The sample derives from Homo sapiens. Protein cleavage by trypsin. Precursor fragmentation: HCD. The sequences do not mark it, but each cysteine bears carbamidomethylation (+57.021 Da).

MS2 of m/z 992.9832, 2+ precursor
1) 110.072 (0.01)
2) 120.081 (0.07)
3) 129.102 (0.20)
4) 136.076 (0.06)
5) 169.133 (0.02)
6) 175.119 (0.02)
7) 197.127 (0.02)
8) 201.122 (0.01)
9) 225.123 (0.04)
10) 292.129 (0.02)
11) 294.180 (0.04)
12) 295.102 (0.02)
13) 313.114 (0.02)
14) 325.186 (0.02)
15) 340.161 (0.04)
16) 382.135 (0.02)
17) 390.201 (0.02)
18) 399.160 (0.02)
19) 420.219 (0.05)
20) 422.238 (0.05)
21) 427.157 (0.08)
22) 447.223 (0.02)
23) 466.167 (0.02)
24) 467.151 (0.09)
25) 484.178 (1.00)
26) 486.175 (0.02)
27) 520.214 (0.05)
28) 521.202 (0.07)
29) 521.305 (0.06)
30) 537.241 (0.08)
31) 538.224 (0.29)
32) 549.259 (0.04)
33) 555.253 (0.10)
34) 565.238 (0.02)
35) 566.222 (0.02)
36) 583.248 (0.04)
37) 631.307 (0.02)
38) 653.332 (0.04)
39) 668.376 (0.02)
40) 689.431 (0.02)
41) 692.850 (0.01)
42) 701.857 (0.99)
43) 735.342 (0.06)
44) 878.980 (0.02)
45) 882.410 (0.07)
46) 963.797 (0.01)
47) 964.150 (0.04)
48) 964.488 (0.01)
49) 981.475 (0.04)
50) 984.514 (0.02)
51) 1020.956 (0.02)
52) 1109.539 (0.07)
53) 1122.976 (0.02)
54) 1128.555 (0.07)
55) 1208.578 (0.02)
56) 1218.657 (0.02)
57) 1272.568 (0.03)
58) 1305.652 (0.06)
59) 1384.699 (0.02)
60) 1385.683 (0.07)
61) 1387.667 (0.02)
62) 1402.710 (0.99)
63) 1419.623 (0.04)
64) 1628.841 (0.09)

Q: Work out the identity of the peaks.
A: 120.081 -> F immonium | 169.133 -> internal VP-CO | 175.119 -> y_1 | 197.127 -> internal VP | 294.180 -> internal VPP | 295.102 -> b_3-H2O | 313.114 -> b_3 | 325.186 -> internal PVQ | 399.160 -> a_4 | 420.219 -> y_4 | 422.238 -> internal PPVQ | 427.157 -> b_4 | 466.167 -> b_5-H2O | 467.151 -> b_5-NH3 | 484.178 -> b_5 | 521.305 -> internal PPVQV | 549.259 -> y_5 | 555.253 -> a_6 | 565.238 -> b_6-H2O | 566.222 -> b_6-NH3 | 583.248 -> b_6 | 653.332 -> y_11 2+ | 668.376 -> internal PPVQVF | 692.850 -> y_12-H2O 2+ | 701.857 -> y_12 2+ | 735.342 -> y_6 | 882.410 -> y_7 | 981.475 -> y_8 | 1109.539 -> y_9 | 1305.652 -> y_11 | 1384.699 -> y_12-H2O | 1385.683 -> y_12-NH3 | 1402.710 -> y_12

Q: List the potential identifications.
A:
* (-17.03)-QSNNGVPPVQVFWESTGR, confident, 99%